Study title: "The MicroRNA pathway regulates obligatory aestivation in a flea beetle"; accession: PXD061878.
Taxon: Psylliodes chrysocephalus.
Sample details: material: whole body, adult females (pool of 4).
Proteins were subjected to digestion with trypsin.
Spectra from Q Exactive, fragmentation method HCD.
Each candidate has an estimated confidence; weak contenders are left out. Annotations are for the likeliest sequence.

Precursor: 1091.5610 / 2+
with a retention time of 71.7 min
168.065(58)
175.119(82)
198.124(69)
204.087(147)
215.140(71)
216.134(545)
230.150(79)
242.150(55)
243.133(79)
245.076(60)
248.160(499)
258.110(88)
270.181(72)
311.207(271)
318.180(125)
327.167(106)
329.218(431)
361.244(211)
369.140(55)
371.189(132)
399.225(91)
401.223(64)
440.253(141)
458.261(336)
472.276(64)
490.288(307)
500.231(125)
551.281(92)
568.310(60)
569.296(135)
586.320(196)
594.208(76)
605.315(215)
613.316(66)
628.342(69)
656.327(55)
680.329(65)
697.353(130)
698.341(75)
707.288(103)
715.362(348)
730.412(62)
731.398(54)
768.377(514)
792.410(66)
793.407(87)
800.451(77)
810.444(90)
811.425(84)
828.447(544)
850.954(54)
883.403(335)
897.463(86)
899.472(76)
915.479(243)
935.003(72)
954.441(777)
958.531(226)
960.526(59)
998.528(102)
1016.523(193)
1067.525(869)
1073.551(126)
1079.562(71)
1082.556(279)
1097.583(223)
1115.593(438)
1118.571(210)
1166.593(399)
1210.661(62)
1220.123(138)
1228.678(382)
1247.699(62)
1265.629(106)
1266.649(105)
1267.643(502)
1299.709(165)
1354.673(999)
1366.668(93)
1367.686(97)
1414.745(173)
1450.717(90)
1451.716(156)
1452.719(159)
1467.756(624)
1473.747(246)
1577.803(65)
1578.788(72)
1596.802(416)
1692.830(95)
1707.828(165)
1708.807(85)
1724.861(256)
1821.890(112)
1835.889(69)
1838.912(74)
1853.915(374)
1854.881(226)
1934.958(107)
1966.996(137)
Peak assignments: 248.160 is y2 | 361.244 is y3 | 490.288 is y4 | 605.315 is y5 | 768.377 is y6 | 883.403 is y7 | 954.441 is y8 | 1067.525 is y9 | 1166.593 is y10 | 1267.643 is y11 | 1354.673 is y12 | 1467.756 is y13 | 1596.802 is y14 | 1724.861 is y15 | 1853.915 is y16 | 1966.996 is y17 | 216.134 is b2 | 329.218 is b3 | 458.261 is b4 | 586.320 is b5 | 715.362 is b6 | 828.447 is b7 | 915.479 is b8 | 1016.523 is b9 | 1115.593 is b10 | 1228.678 is b11 | 1299.709 is b12 | 1414.745 is b13 | 1577.803 is b14 | 1692.830 is b15 | 1821.890 is b16 | 1934.958 is b17 | 230.150 is y2-H2O | 472.276 is y4-H2O | 1450.717 is y13-NH3 | 1578.788 is y14-H2O | 1707.828 is y15-NH3 | 1835.889 is y16-H2O | 198.124 is b2-H2O | 311.207 is b3-H2O | 440.253 is b4-H2O | 568.310 is b5-H2O | 569.296 is b5-NH3 | 697.353 is b6-H2O | 698.341 is b6-NH3 | 811.425 is b7-NH3 | 897.463 is b8-H2O | 1097.583 is b10-H2O | 1210.661 is b11-H2O | 800.451 is a7 | 1082.556 is parent-H2O^2 | 215.140 is IT internal | 243.133 is IE internal | 245.076 is DE internal | 258.110 is EQ internal | 399.225 is VIAD internal | 500.231 is IEQE internal | 1451.716 is y13-NH3 isotope | 1452.719 is y13-NH3 2nd isotope
Interpretation: SKIEQELSTVIADYDEITK
Reliability: very high, 99%
Lower-ranked matches: none
Modified residues: none; Molecular formula: C95H156N22O36; Monoisotopic mass: 2181.1053 Da; Precursor mass error: +1.0 ppm; Share of listed intensity explained: 79%; Protein match: Paramyosin (PSYICH_LOCUS13448, A0A9P0GES1); Order not shown by the fragments: S1-K2, T18-K19